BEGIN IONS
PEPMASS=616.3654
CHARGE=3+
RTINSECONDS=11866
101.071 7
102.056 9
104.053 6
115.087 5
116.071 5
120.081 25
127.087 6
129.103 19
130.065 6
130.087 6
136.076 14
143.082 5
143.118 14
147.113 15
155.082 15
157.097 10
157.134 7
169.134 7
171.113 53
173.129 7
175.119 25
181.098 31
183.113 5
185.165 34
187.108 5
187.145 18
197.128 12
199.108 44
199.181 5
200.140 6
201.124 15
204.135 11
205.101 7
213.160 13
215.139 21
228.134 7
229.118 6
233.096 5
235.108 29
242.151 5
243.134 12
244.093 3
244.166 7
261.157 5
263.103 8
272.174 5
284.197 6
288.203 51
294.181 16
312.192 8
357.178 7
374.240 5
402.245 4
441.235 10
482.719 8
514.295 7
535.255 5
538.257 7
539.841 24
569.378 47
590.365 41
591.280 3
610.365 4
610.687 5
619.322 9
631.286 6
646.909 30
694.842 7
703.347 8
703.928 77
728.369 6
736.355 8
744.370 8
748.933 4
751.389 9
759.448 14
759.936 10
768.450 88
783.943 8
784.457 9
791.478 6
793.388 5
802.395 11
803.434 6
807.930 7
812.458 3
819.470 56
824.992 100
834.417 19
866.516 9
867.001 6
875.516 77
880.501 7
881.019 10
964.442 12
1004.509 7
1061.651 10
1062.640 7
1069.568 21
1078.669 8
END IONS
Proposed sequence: PTLENLTPVVLRPEIR (near certain)
Chemical formula: C83H143N23O24 | Precursor mass error: +3.6 ppm | Explained intensity: 59% | Bond coverage: 10 of 15 | Protein's organism: Homo sapiens | Precursor neutral mass: 1846.074 Da | Order taken from the database: P8-R12, P13-E14
Matched peaks: 102.056 E immonium, 169.134 int(PV-CO), 171.113 a2, 175.119 y1, 181.098 b2-H2O, 185.165 int(VL-CO), 187.145 int(TL-CO), 197.128 int(PV), 199.108 b2, 200.140 int(NL-CO), 213.160 int(VL), 215.139 int(TL), 228.134 int(NL), 243.134 int(LE), 244.093 int(EN), 284.197 a3, 288.203 y2, 294.181 b3-H2O, 312.192 b3, 357.178 int(LEN), 441.235 b4, 514.295 y4, 539.841 y9^2+, 590.365 y10^2+, 610.365 prec-H2O^3+, 610.687 prec-NH3^3+, 646.909 y11^2+, 703.928 y12^2+, 759.448 y13-H2O^2+, 759.936 y13-NH3^2+, 768.450 y13^2+, 824.992 y14^2+, 866.516 y15-H2O^2+, 867.001 y15-NH3^2+, 875.516 y15^2+, 1061.651 y9-NH3, 1078.669 y9

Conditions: The material is from Homo sapiens. Proteins were proteolysed with trypsin. The technique used to fragment the peptides was HCD.